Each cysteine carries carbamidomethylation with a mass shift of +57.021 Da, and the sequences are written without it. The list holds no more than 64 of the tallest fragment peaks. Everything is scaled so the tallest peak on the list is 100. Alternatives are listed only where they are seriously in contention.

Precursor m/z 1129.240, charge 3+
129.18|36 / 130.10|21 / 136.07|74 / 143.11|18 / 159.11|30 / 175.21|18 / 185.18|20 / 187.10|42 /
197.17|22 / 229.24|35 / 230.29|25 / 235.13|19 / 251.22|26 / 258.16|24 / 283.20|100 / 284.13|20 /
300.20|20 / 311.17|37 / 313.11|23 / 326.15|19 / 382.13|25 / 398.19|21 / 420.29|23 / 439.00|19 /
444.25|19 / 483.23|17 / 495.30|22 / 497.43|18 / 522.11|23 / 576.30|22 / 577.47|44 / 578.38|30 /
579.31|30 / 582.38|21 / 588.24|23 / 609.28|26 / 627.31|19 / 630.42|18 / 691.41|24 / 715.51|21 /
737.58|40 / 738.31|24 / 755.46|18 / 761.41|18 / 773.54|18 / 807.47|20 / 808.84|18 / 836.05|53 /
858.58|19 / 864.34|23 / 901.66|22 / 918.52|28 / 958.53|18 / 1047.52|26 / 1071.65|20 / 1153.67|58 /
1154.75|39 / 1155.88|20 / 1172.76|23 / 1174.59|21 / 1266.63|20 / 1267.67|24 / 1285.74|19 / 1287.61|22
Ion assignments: {"229.24": "y_2", "311.17": "b_2", "483.23": "b_4", "627.31": "b_6", "755.46": "b_7", "918.52": "b_8", "1174.59": "b_10", "1287.61": "b_11", "737.58": "b_13^2+", "901.66": "b_17^2+", "1285.74": "y_12-NH3", "609.28": "b_6-H2O", "738.31": "b_7-NH3", "836.05": "b_16-H2O^2+", "283.20": "a_2", "807.47": "y_8-NH3 or b_15-H2O^2+", "136.07": "imm(Y)"}
Putative IDs:
1. FYGDGSKYQQIADASGIANPDLIHPGQVLTIP (0.90)
Modifications: none
Molecular formula: C153H233N39O48
Explained intensity: 34%
Bonds covered: 10 of 31
Order not shown by the fragments: F1-Y2, G3-D4, G5-S6, A12-D13, A14-I17, A18-T30, I31-P32

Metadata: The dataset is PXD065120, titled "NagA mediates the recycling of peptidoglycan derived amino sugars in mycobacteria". Derived from Mycolicibacterium smegmatis. Sample details: material: whole cells; medium: Middlebrook 7H9; time: mid-exponential phase (OD600 0.8); genotype: wild type. Protein digestion was performed with trypsin. The mass spectrometer was Orbitrap Fusion. The fragment scans are low resolution (about ±0.5 m/z).